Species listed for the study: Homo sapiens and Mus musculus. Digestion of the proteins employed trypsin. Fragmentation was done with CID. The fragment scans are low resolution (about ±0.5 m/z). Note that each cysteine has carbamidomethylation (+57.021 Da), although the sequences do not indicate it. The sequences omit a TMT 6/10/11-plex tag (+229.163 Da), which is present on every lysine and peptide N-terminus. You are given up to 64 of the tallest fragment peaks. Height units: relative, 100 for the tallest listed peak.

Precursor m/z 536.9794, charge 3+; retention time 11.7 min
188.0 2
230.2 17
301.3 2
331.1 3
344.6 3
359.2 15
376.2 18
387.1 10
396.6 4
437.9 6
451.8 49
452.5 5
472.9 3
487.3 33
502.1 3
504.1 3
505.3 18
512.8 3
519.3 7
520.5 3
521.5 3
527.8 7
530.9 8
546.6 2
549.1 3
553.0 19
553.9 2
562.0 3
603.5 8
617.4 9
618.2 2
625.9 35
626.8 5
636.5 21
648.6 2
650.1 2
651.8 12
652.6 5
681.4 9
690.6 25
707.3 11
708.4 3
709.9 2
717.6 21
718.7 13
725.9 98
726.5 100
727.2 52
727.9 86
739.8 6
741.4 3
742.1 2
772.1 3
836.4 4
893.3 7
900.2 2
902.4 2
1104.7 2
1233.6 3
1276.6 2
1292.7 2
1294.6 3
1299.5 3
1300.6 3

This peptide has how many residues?
Length: 8 residues.

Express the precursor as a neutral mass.
Neutral mass: 1607.916 Da; formula: (m/z − 1.00728) × 3.

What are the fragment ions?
[(376.2, "y1 +K"), (505.3, "y2 +E"), (636.5, "y3 +M"), (707.3, "y4 +A"), (836.4, "y5 +E"), (893.3, "y6 +G"), (625.9, "y7^2 +K"), (359.2, "b1 +E"), (387.1, "b3^2 +KG"), (902.4, "b4 +E"), (451.8, "b4^2"), (487.3, "b5^2 +A"), (1104.7, "b6 +M"), (553.0, "b6^2"), (1233.6, "b7 +E"), (708.4, "y4 iso1")]

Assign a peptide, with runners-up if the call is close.
- EKGEAMEK: 0.99

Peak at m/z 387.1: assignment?
Ion: b3^2. m/z: 387.1. Corresponds to the first 3 residues (EKG), charge 2+.

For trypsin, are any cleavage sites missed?
1 (after K2).

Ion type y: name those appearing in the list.
y1, y2, y3, y4, y5, y6 and y7.

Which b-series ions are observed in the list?
b1, b3, b4, b5, b6 and b7.